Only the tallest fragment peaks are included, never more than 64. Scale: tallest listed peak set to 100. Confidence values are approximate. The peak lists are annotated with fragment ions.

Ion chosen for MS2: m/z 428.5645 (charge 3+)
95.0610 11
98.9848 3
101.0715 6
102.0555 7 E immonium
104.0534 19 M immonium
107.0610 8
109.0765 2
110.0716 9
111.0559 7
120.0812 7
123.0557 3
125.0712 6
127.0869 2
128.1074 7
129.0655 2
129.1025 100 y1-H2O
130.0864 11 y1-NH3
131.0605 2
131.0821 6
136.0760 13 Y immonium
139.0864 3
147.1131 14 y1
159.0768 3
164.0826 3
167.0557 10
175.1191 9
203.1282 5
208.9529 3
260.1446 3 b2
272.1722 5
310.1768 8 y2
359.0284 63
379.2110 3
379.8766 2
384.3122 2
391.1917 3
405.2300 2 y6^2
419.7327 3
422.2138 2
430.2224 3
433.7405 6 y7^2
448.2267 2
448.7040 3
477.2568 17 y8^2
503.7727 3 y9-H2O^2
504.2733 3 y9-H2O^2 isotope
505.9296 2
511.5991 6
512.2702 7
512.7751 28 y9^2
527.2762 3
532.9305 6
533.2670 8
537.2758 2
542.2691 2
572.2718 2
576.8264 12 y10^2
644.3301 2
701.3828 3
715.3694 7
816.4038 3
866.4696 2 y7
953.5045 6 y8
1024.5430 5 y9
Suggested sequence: MKASGTLREYK
ID confidence: 99%
Modifications: none; Elemental formula: C55H94N16O17S; Bonds covered: 7 of 10; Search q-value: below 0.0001; Order not shown by the fragments: T6-E9

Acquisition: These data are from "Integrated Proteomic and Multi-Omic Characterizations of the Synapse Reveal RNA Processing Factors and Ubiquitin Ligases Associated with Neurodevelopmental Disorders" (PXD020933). Species listed for the study: Homo sapiens and Mus musculus. Conditions of this sample: strain: hiPSC-derived induced neurons; material: induced neurons; time: 3 weeks; extract: postsynaptic density fraction. Protein digestion was performed with trypsin. Instrument: Q Exactive (fragmentation by HCD).